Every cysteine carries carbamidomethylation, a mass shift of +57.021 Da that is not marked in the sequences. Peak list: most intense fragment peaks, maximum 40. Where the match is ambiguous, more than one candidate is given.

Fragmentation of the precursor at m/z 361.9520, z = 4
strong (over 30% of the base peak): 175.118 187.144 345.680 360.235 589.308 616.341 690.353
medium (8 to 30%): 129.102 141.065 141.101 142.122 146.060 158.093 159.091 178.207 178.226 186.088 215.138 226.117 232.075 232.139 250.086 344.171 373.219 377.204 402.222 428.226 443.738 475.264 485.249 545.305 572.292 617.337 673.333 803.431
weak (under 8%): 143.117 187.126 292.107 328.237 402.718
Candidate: ANK(gg)ITITNDKGR [near certain, 99%]
Monoisotopic mass: 1443.7794 Da; Mass error: -0.3 ppm; Bonds covered: 9 of 11; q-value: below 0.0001
Fragment annotation:
| m/z | ion |
|---|---|
| 158.093 | a_2 |
| 159.091 | y_4³⁺ |
| 175.118 | y_1 |
| 186.088 | b_2 |
| 187.144 | IT-CO internal |
| 215.138 | IT internal |
| 232.139 | y_2 |
| 345.680 | y_6²⁺ |
| 360.235 | y_3 |
| 402.222 | y_7²⁺ |
| 428.226 | b_3 |
| 443.738 | y_8-H2O²⁺ |
| 475.264 | y_4 |
| 589.308 | y_5 |
| 673.333 | y_6-NH3 |
| 690.353 | y_6 |
| 803.431 | y_7 |

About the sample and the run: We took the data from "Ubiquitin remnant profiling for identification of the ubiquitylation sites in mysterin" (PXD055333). Taxonomy: Homo sapiens. Digested with trypsin. Note that the data were acquired on Orbitrap Fusion Lumos with HCD fragmentation.